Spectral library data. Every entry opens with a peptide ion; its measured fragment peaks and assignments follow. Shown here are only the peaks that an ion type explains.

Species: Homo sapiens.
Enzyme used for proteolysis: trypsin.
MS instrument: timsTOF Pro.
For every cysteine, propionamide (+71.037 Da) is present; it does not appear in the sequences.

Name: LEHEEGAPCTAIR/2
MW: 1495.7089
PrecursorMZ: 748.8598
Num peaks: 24
267.110 3 int(EH)
270.193 3 y2-H2O
380.195 28 b3
396.153 4 int(EHE)
460.294 3 y4
509.239 21 b4
618.794 6 y11-H2O++
627.803 100 y11++
634.333 6 y5
638.279 32 b5
683.318 4 y12-H2O++
683.814 7 y12-NH3++
692.328 5 y12++
695.298 11 b6
731.388 74 y6
738.345 3 a7
739.857 20 precursor-H2O++
766.337 32 b7
802.426 13 y7
859.443 32 y8
970.477 3 y9-H2O
988.489 46 y9
1099.528 5 y10-H2O
1117.528 26 y10
Probability: 99%

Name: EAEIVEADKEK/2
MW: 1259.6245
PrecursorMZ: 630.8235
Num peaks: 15
258.145 14 y2-H2O
276.155 21 y2
312.124 14 b3-H2O
404.258 12 y3
557.301 24 y10-H2O++
566.293 8 y10++
590.319 43 y5
621.811 18 precursor-H2O++
719.358 85 y6
800.403 8 y7-H2O
818.427 100 y7
931.513 24 y8
985.488 9 b9
1060.563 51 y9
1131.579 9 y10
Probability: 99%

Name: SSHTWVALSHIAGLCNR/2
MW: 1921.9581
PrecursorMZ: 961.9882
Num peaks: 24
395.164 25 b4-H2O
413.182 80 b4
463.211 25 y3
576.293 27 y4
581.244 38 b5-H2O
599.263 42 b5
633.314 83 y5
670.330 57 a6
698.327 77 b6
704.353 77 y6
751.347 15 b7-H2O
769.366 25 b7
817.432 39 y7
866.455 18 y15-NH3++
874.971 17 y15++
882.440 28 b8
952.971 20 precursor-H2O++
953.483 99 precursor-NH3++
954.498 100 y8
1041.537 55 y9
1154.595 16 y10
1225.653 90 y11
1324.708 64 y12
1611.840 24 y14
Probability: 99%

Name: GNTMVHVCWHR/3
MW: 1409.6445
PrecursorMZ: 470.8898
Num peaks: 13
237.135 15 int(VH)
312.175 8 y2
336.201 7 int(VHV)
368.178 6 int(MVH)
454.721 50 y6++
498.262 21 y3
504.256 32 y7++
569.774 9 y8++
620.303 16 y9++
655.287 6 y4-NH3
672.304 100 y4
771.374 69 y5
908.430 31 y6
Probability: 99%

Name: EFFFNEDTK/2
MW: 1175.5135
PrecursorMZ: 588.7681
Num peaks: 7
277.121 12 b2
363.190 12 y3
474.223 18 y4-H2O
492.230 24 y4
606.276 46 y5
753.345 100 y6
900.412 60 y7
Probability: 99%